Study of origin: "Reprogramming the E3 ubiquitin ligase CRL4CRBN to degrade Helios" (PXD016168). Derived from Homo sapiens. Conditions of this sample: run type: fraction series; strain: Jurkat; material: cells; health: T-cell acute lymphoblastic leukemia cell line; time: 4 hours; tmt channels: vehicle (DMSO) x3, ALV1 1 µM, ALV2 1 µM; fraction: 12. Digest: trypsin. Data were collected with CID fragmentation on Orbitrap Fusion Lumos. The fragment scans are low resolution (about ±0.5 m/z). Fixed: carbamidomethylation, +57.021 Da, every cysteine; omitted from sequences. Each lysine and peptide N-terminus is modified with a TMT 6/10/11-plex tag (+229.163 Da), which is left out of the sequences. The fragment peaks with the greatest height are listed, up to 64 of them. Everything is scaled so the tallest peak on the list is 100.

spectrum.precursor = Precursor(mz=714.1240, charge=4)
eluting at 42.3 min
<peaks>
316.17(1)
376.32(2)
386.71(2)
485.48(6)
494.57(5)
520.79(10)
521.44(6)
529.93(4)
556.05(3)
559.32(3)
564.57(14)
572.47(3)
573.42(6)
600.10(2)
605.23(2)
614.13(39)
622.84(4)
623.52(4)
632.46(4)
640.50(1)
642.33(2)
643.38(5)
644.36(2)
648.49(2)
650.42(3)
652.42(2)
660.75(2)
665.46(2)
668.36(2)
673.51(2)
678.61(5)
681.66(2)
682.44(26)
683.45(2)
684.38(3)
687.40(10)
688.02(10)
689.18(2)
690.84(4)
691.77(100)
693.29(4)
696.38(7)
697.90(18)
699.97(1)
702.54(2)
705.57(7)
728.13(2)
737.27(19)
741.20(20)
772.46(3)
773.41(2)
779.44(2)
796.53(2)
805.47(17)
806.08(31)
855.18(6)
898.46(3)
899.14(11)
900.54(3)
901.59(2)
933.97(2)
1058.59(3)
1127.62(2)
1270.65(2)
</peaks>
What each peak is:
y7++	556.05
y10++	691.77
y11++	741.20
y12++	805.47
y13++	855.18
y14++	898.46
b4+	572.47
b5+	643.38
b6+	772.46
b7+	900.54
b9+	1058.59
b11++	622.84
b12++	687.40
b13++	737.27
b10-H2O+	1127.62
b11-H2O++	614.13
y13-H2O+++ or b10-H2O++	564.57
b5+ isotope	644.36
b7+ isotope	901.59
Suggested sequence: AEAAAEQSASVEVPSSNVQQHQK
Est. probability: 99%
Precursor mass error: -0.0 ppm; Explained intensity: 54%; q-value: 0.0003; Order taken from the database: A1-A4, S8-A9, P14-S16, N17-K23